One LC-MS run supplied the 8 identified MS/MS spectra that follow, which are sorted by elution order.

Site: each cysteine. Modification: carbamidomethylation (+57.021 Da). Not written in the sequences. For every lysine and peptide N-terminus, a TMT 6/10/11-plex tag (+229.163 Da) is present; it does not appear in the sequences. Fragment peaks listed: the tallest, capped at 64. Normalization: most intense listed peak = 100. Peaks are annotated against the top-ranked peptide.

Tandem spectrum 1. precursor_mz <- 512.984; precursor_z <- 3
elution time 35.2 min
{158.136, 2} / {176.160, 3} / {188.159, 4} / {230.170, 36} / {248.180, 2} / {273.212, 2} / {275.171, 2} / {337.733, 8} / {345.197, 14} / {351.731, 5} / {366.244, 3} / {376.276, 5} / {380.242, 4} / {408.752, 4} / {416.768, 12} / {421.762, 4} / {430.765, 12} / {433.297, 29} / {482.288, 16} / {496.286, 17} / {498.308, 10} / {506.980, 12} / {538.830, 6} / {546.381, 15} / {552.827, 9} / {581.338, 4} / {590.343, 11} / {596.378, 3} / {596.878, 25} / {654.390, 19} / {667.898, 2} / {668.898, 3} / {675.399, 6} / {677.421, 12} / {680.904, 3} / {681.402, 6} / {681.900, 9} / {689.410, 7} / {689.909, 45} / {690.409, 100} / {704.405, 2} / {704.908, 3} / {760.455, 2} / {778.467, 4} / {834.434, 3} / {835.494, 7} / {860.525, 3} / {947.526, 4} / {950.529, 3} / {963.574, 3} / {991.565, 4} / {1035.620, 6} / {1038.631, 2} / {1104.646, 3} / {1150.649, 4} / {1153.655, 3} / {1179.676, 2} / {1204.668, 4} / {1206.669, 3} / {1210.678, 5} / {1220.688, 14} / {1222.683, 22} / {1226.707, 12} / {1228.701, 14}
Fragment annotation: 376.276 (y1) | 433.297 (y2) | 546.381 (y3) | 677.421 (y4) | 778.467 (y5) | 835.494 (y6) | 596.878 (y7++) | 345.197 (b1) | 351.731 (b2++) | 380.242 (b3++) | 860.525 (b4) | 430.765 (b4++) | 991.565 (b5) | 496.286 (b5++) | 1104.646 (b6) | 552.827 (b6++) | 581.338 (b7++) | 760.455 (y5-H2O) | 421.762 (b4-H2O++) | 963.574 (a5) | 506.980 (parent-H2O+++) | 230.170 (intact tag)
Proposed peptide: DKGTMLGK (0.99)
Monoisotopic mass: 1535.9314 Da
Matched intensity: 37%
Residues the ladder does not order: none

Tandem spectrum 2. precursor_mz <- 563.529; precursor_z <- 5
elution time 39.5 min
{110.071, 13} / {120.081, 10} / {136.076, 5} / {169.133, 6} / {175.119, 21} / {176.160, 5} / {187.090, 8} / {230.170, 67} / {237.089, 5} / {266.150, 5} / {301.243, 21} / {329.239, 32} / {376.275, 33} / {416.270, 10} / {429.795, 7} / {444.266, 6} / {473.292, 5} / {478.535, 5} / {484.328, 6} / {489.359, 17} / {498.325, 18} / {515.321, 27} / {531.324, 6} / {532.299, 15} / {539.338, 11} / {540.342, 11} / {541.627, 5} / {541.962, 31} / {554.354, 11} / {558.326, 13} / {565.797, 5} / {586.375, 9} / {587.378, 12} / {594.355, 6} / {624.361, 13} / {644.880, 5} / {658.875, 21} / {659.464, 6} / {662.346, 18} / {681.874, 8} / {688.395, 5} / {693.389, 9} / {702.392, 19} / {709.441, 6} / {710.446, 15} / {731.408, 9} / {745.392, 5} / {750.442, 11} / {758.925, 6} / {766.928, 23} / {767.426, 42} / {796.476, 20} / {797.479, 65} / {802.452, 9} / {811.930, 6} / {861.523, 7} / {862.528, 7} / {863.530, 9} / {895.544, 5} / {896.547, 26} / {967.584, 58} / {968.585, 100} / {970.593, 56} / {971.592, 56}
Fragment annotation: 175.119 (y1) | 802.452 (y7) | 688.395 (y10++) | 811.930 (y12++) | 541.627 (y12+++) | 429.795 (b4++) | 498.325 (b5++) | 587.378 (b7-H2O++) | 110.071 (imm(H)) | 120.081 (imm(F)) | 230.170 (intact tag)
Proposed peptide: TLGKHPVSCKDTPGFIVNR (0.90)
Monoisotopic mass: 2812.5990 Da
Matched intensity: 15%
Residues the ladder does not order: T1-K4, P6-V7, S8-C9, K10-T12, P13-N18

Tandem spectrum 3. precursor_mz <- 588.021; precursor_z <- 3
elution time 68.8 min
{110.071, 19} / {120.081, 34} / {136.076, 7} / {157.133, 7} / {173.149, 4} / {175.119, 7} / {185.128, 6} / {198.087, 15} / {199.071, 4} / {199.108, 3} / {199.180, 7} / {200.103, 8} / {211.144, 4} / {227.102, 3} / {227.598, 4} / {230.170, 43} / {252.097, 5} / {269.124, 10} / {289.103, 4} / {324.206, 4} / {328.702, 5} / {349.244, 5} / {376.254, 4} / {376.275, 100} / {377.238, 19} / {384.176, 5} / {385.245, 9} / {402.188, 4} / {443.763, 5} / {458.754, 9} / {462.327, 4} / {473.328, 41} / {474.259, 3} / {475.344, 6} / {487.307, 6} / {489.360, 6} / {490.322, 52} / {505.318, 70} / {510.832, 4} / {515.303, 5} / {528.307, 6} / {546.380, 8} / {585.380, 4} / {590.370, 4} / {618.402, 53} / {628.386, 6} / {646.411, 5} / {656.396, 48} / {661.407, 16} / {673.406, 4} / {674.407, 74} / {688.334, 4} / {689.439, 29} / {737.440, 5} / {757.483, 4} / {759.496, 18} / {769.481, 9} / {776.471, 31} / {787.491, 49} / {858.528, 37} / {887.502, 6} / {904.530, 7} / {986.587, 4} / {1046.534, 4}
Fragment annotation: 376.275 (y1) | 505.318 (y2) | 618.402 (y3) | 689.439 (y4) | 776.471 (y5) | 904.530 (y6) | 377.238 (b1) | 490.322 (b2) | 674.407 (b4) | 787.491 (b5) | 858.528 (b6) | 986.587 (b7) | 487.307 (y2-H2O) | 887.502 (y6-NH3) | 443.763 (y6-H2O++) | 656.396 (b4-H2O) | 769.481 (b5-H2O) | 349.244 (a1) | 462.327 (a2) | 646.411 (a4) | 759.496 (a5) | 157.133 (internal LA-CO) | 185.128 (internal LA) | 200.103 (internal AQ) | 211.144 (internal LP) | 120.081 (imm(F)) | 230.170 (intact tag)
Proposed peptide: FLPSLAQSALEK (0.99)
Monoisotopic mass: 1761.0442 Da
Matched intensity: 74%
Residues the ladder does not order: P3-S4

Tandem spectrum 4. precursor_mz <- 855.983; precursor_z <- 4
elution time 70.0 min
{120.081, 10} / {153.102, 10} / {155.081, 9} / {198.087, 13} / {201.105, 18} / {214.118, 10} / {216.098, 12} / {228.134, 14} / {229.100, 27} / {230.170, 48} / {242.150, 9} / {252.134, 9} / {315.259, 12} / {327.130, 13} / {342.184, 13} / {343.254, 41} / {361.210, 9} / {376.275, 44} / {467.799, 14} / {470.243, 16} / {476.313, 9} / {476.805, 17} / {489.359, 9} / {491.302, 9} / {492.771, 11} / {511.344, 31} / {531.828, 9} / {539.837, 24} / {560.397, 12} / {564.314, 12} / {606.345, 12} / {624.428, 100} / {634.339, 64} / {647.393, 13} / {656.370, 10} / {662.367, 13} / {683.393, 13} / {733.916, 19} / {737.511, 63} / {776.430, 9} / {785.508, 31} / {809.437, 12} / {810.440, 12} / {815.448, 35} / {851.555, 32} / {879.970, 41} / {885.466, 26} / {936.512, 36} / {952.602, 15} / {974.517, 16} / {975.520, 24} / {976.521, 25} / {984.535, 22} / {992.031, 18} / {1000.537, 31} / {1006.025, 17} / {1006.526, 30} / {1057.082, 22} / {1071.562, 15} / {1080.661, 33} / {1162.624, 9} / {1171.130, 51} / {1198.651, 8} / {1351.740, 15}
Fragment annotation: 376.275 (y1) | 489.359 (y2) | 560.397 (y3) | 785.508 (y5) | 539.837 (y7++) | 683.393 (y10++) | 733.916 (y11++) | 815.448 (y12++) | 879.970 (y13++) | 936.512 (y14++) | 1000.537 (y15++) | 1057.082 (y16++) | 1171.130 (y18++) | 343.254 (b1) | 511.344 (b3) | 624.428 (b4) | 737.511 (b5) | 851.555 (b6) | 952.602 (b7) | 1080.661 (b8) | 992.031 (y15-NH3++) | 1162.624 (y18-NH3++) | 315.259 (a1) | 198.087 (internal NT-H2O) | 201.105 (internal PM-CO) | 216.098 (internal NT) | 228.134 (internal LN) | 229.100 (internal PM) | 242.150 (internal LQ) | 342.184 (internal PML) | 470.243 (internal QPML) | 230.170 (intact tag)
Proposed peptide: IPALLNTQPMLQLEYTATDRHPQALK (0.99)
Monoisotopic mass: 3419.9005 Da
Matched intensity: 64%
Residues the ladder does not order: P2-A3, P9-M10, A17-D19, R20-H21, P22-Q23

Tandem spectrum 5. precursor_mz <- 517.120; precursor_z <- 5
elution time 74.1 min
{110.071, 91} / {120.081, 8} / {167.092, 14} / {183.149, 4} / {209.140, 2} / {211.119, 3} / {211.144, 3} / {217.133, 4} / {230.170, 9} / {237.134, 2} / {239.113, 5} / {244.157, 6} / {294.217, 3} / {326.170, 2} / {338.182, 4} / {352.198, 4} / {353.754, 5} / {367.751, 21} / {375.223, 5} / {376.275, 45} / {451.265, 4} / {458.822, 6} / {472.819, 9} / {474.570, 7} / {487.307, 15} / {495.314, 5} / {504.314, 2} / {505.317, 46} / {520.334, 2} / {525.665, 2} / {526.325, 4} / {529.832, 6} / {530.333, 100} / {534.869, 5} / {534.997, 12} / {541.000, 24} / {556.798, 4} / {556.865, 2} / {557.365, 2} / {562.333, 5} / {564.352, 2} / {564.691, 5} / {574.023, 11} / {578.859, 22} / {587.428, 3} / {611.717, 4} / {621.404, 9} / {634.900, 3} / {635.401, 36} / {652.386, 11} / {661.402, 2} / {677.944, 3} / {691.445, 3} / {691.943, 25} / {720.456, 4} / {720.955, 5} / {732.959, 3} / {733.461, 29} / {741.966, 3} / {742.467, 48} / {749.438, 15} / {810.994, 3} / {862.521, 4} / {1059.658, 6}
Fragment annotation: 376.275 (y1) | 505.317 (y2) | 652.386 (y3) | 749.438 (y4) | 375.223 (y4++) | 862.521 (y5) | 587.428 (b1) | 294.217 (b1++) | 367.751 (b2++) | 472.819 (b4++) | 1059.658 (b5) | 530.333 (b5++) | 578.859 (b6++) | 635.401 (b7++) | 691.943 (b8++) | 742.467 (b9++) | 810.994 (b10++) | 541.000 (b10+++) | 574.023 (b11+++) | 611.717 (b12+++) | 487.307 (y2-H2O) | 244.157 (y2-H2O++) | 733.461 (b9-H2O++) | 183.149 (internal PL-CO) | 209.140 (internal HV-CO) | 211.119 (internal TH-CO) | 211.144 (internal PL) | 237.134 (internal HV) | 239.113 (internal TH) | 326.170 (internal PLD) | 338.182 (internal THV) | 352.198 (internal ITH) | 451.265 (internal ITHV) | 562.333 (internal PLITH) | 661.402 (internal PLITHV) | 110.071 (imm(H)) | 120.081 (imm(F)) | 230.170 (intact tag)
Proposed peptide: KFPLDPLITHVLPFEK (0.99)
Monoisotopic mass: 2580.5652 Da
Matched intensity: 84%
Residues the ladder does not order: P3-L4

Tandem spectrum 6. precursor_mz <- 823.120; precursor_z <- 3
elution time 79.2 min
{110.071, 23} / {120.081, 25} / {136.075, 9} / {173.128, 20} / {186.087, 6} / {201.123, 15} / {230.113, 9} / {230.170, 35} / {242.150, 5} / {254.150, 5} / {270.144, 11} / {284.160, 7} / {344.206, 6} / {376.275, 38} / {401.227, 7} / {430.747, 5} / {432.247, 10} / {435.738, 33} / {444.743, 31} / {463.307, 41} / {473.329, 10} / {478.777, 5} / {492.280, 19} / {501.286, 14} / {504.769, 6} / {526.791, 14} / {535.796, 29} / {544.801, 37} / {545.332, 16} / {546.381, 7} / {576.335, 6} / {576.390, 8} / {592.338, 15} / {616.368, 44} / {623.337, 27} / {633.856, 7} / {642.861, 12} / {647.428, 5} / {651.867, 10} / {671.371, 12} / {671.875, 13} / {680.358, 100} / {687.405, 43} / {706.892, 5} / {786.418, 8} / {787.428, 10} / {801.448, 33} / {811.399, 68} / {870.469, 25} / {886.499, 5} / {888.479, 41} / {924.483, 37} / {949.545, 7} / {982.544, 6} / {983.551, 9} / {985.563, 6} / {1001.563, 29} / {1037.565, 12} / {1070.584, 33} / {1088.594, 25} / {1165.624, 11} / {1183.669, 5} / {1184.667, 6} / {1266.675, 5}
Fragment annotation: 376.275 (y1) | 463.307 (y2) | 623.337 (y3) | 680.358 (y4) | 811.399 (y5) | 924.483 (y6) | 1037.565 (y7) | 1165.624 (y9) | 1266.675 (y10) | 432.247 (b2) | 545.332 (b3) | 616.368 (b4) | 687.405 (b5) | 801.448 (b6) | 888.479 (b7) | 1001.563 (b8) | 1088.594 (b9) | 870.469 (b7-H2O) | 983.551 (b8-H2O) | 1070.584 (b9-H2O) | 1183.669 (b10-H2O) | 173.128 (internal SL-CO) | 186.087 (internal AN) | 201.123 (internal SL) | 230.113 (internal TGA) | 242.150 (internal GAL) | 230.170 (intact tag) | 1184.667 (b10-H2O isotope)
Proposed peptide: AMLAANSLSLTGALLMGCSK (0.99)
Monoisotopic mass: 2466.3414 Da
Matched intensity: 63%
Residues the ladder does not order: A1-M2, G12-A13

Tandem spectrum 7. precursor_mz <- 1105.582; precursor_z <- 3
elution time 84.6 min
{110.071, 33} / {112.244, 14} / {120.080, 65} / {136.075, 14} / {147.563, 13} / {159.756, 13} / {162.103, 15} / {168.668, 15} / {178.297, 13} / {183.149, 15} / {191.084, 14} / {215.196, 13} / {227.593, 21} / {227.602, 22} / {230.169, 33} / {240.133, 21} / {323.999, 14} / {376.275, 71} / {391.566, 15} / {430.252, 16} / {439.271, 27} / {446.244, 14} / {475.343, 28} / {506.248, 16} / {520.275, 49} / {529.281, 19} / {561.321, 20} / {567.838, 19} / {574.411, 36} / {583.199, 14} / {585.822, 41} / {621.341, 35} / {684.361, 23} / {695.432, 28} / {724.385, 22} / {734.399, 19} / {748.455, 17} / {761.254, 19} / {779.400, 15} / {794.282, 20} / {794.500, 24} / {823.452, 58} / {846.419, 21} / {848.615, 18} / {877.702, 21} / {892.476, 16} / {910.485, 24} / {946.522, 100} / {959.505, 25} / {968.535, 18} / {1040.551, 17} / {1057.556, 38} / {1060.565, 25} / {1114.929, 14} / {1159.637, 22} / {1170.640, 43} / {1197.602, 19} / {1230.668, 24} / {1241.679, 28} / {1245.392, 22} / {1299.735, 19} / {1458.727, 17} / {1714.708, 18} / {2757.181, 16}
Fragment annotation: 376.275 (y1) | 475.343 (y2) | 574.411 (y3) | 946.522 (y6) | 1060.565 (y7) | 1159.637 (y8) | 1230.668 (y9) | 561.321 (b3) | 724.385 (b4) | 823.452 (b5) | 910.485 (b6) | 1057.556 (b7) | 1170.640 (b8) | 1241.679 (b9) | 1458.727 (b11) | 892.476 (b6-H2O) | 120.080 (imm(F)) | 136.075 (imm(Y)) | 230.169 (intact tag)
Proposed peptide: SPFYVSFLAGCVAGSAAAVAVNPCDVVK (0.99)
Monoisotopic mass: 3313.7245 Da
Matched intensity: 43%
Residues the ladder does not order: S1-F3, G10-C11, V12-V19, P23-D25

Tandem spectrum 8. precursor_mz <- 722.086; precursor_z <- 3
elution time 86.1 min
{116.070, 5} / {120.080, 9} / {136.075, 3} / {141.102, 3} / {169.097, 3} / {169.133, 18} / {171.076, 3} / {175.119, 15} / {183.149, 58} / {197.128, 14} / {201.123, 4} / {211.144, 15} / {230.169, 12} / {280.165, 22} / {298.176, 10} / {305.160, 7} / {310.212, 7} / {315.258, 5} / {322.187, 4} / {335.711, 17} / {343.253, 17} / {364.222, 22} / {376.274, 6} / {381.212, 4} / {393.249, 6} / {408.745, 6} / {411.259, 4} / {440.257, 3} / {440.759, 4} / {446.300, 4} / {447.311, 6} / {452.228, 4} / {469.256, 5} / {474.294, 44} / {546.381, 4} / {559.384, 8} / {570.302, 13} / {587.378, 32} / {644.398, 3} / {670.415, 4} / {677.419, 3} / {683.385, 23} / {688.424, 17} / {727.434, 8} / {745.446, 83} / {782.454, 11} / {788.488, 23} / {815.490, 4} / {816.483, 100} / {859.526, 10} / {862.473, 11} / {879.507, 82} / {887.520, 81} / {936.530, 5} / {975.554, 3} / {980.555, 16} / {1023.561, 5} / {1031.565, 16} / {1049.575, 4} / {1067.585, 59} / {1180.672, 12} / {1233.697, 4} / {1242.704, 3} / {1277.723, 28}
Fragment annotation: 175.119 (y1) | 322.187 (y2) | 469.256 (y3) | 570.302 (y4) | 683.385 (y5) | 782.454 (y6) | 879.507 (y7) | 440.257 (y7++) | 980.555 (y8) | 1067.585 (y9) | 1180.672 (y10) | 1277.723 (y11) | 343.253 (b1) | 474.294 (b2) | 587.378 (b3) | 688.424 (b4) | 745.446 (b5) | 816.483 (b6) | 887.520 (b7) | 305.160 (y2-NH3) | 452.228 (y3-NH3) | 862.473 (y7-NH3) | 1049.575 (y9-H2O) | 670.415 (b4-H2O) | 727.434 (b5-H2O) | 315.258 (a1) | 446.300 (a2) | 559.384 (a3) | 788.488 (a6) | 859.526 (a7) | 141.102 (internal AP-CO) | 169.097 (internal AP) | 169.133 (internal PV-CO) | 183.149 (internal PI-CO) | 197.128 (internal PV) | 201.123 (internal IS) | 211.144 (internal PI) | 280.165 (internal PIS-H2O) | 298.176 (internal PIS) | 310.212 (internal PVL) | 411.259 (internal TPVL) | 120.080 (imm(F)) | 230.169 (intact tag)
Proposed peptide: LMITGAAPISTPVLTFFR (0.99)
Monoisotopic mass: 2163.2329 Da
Matched intensity: 88%
Residues the ladder does not order: none

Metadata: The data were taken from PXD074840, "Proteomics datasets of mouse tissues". This sample is of Mus musculus origin. Protein digestion was performed with trypsin. The fragmentation method was HCD, and the measurements were made on Orbitrap Exploris 240.